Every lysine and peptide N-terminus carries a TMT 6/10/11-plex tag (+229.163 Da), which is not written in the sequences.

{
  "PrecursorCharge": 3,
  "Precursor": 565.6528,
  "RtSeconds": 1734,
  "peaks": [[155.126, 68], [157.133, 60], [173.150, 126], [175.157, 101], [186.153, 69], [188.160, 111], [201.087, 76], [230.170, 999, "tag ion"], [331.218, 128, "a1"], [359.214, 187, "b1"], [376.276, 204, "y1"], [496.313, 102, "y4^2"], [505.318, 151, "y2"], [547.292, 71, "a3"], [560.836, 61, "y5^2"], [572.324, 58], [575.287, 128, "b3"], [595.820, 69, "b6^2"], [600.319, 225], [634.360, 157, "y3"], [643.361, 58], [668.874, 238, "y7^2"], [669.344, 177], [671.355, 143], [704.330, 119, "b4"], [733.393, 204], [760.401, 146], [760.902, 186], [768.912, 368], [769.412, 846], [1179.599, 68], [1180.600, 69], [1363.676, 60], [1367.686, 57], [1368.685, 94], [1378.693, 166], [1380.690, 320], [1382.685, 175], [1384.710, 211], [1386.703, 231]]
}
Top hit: ESEEKEEK (prob. 0.99)
Matched intensity: 37%
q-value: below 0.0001
From protein: Pinin (PNN, Q9H307)
Position in protein: 457-464
Taxon: Homo sapiens
Neutral mass: 1693.937 Da
Order taken from the database: S2-E3

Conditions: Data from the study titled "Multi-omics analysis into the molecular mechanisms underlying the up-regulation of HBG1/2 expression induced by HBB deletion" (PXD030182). The sample under study is from Homo sapiens. The study asks how homozygous knockout of HBB in the human erythroid progenitor cell line HUDEP2 leads to up-regulation of HBG1/2 (fetal globin). Wild-type and HBB-knockout cells (three biological replicates each) were compared by ATAC-seq, RNA-seq, TMT-labelled proteomics and TiO2-enriched phosphoproteomics. Sample details: strain: HUDEP2; material: cells; mixed conditions: wild type and HBB knockout. The peptides come from proteins digested with trypsin. Peptides were fragmented with HCD and the spectra were recorded on LTQ Orbitrap.